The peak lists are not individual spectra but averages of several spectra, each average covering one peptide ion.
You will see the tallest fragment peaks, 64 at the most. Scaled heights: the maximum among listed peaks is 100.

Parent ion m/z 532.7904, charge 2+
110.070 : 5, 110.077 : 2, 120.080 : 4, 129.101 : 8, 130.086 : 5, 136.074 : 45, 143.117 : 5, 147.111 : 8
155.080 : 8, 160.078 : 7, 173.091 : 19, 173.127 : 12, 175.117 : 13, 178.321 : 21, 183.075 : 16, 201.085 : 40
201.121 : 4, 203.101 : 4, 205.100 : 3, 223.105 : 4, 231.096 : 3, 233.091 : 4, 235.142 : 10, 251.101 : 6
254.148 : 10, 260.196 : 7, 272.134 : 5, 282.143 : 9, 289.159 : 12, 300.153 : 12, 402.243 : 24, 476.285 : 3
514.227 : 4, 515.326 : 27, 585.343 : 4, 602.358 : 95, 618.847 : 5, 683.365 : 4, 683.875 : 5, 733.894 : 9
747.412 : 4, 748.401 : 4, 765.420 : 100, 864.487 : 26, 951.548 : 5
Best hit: EAVYSLINR - 0.99
Mods: none
Bonds covered: 7 of 8
Protein: Multifunctional conjugation protein TraI (traI, P14565)
Residues the ladder does not order: E1-A2
Matched peaks:
110.070 : 5 [unknown], 110.077 : 2 [unknown], 120.080 : 4 [unknown], 129.101 : 8 [unknown], 130.086 : 5 [unknown], 136.074 : 45 [imm. Y], 143.117 : 5 [unknown], 147.111 : 8 [unknown]
155.080 : 8 [unknown], 160.078 : 7 [unknown], 173.091 : 19 [a2], 173.127 : 12 [internal-SL-CO], 175.117 : 13 [y1], 178.321 : 21 [unknown], 183.075 : 16 [b2-H2O], 201.085 : 40 [b2]
201.121 : 4 [internal-SL], 203.101 : 4 [unknown], 205.100 : 3 [unknown], 223.105 : 4 [internal-YS-CO], 231.096 : 3 [unknown], 233.091 : 4 [internal-YS-H2O], 235.142 : 10 [unknown], 251.101 : 6 [internal-YS]
254.148 : 10 [unknown], 260.196 : 7 [unknown], 272.134 : 5 [y2-NH3], 282.143 : 9 [b3-H2O], 289.159 : 12 [y2], 300.153 : 12 [b3], 402.243 : 24 [y3], 476.285 : 3 [unknown]
514.227 : 4 [unknown], 515.326 : 27 [y4], 585.343 : 4 [unknown], 602.358 : 95 [y5], 618.847 : 5 [unknown], 683.365 : 4 [unknown], 683.875 : 5 [unknown], 733.894 : 9 [unknown]
747.412 : 4 [y6-H2O], 748.401 : 4 [unknown], 765.420 : 100 [y6], 864.487 : 26 [y7], 951.548 : 5 [unknown]

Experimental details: Sample from Escherichia coli. MS2 fragmentation method: HCD.